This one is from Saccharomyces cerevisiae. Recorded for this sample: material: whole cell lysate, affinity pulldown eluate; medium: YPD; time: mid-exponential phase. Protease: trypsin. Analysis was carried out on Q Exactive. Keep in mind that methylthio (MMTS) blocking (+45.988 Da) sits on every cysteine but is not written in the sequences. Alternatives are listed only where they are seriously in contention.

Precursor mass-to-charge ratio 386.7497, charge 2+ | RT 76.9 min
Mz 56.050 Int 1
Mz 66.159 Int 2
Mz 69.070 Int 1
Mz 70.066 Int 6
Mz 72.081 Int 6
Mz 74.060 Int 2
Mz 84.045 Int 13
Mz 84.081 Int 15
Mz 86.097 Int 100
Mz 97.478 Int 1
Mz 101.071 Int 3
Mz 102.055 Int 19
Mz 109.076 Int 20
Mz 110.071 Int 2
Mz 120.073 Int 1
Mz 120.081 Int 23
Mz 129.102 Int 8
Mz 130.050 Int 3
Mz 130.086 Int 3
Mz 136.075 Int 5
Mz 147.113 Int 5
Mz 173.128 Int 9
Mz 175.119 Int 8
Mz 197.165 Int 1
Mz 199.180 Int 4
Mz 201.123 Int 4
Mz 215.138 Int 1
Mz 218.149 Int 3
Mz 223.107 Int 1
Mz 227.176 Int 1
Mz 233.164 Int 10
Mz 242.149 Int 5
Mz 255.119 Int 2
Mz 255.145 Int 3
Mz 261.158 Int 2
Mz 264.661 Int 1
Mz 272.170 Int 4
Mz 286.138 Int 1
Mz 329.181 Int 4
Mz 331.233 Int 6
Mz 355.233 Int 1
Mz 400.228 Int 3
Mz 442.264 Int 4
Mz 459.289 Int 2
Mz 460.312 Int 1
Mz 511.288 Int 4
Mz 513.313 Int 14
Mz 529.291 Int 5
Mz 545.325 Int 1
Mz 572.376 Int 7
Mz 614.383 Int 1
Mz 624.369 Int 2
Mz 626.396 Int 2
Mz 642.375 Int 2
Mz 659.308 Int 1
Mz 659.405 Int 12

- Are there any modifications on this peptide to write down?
  No.

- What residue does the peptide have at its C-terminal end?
  It is lysine (K).

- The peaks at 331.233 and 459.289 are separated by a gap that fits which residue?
  Peak-to-peak difference 128.056; matches glutamine (Q), residue mass 128.059.

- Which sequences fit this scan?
  LSLQLAK, 0.99

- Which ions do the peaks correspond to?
  immonium Q-NH3 84.045 | immonium K-NH3 84.081 | immonium L/I 86.097 | immonium Q 101.071 | y(1)-H2O 129.102 | y(1)-NH3 130.086 | y(1) 147.113 | a(2) 173.128 | b(2) 201.123 | y(2) 218.149 | internal-LQ 242.149 | internal-SLQ 329.181 | y(3) 331.233 | internal-LQL 355.233 | b(4) 442.264 | y(4) 459.289 | y(5) 572.376 | y(6)-NH3 642.375 | y(6) 659.405